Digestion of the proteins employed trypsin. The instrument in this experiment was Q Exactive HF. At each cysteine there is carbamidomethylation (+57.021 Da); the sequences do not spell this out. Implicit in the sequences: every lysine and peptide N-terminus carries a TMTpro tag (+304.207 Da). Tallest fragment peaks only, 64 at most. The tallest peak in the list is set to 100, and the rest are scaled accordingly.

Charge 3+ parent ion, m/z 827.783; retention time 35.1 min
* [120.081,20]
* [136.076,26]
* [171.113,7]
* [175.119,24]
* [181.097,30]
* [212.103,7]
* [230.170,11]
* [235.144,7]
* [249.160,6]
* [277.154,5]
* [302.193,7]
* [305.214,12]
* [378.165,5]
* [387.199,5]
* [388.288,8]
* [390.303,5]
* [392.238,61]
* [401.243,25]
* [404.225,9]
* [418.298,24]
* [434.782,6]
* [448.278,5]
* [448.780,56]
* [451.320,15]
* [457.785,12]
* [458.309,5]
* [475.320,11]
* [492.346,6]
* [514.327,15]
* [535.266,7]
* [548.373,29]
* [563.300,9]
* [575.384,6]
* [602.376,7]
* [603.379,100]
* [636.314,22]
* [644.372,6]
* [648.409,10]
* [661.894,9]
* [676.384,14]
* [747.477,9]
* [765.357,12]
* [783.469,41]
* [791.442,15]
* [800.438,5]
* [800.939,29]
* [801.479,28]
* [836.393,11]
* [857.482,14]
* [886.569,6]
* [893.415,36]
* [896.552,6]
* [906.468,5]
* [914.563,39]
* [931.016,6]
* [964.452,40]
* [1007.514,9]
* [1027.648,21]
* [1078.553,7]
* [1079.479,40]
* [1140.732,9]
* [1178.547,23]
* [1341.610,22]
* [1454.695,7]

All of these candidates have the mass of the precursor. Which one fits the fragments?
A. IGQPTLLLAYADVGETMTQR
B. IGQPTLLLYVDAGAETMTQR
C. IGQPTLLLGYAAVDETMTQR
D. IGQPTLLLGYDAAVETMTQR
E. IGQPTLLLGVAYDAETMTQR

B. b and y ions with a match: 14 for A, 19 for B, 14 for C, 14 for D and 15 for E.

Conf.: firm, 99%
Matched peaks: 175.119 (y1); 404.225 (y3); 535.266 (y4); 636.314 (y5); 765.357 (y6); 836.393 (y7); 893.415 (y8); 964.452 (y9); 1079.479 (y10); 1178.547 (y11); 1341.610 (y12); 1454.695 (y13); 418.298 (b1); 475.320 (b2); 603.379 (b3); 801.479 (b5); 914.563 (b6); 1027.648 (b7); 1140.732 (b8); 387.199 (y3-NH3); 783.469 (b5-H2O); 896.552 (b6-H2O); 390.303 (a1); 575.384 (a3); 886.569 (a6); 249.160 (internal-LY-CO); 277.154 (internal-LY); 378.165 (internal-YVD); 136.076 (Y immonium); 305.214 (tag ion)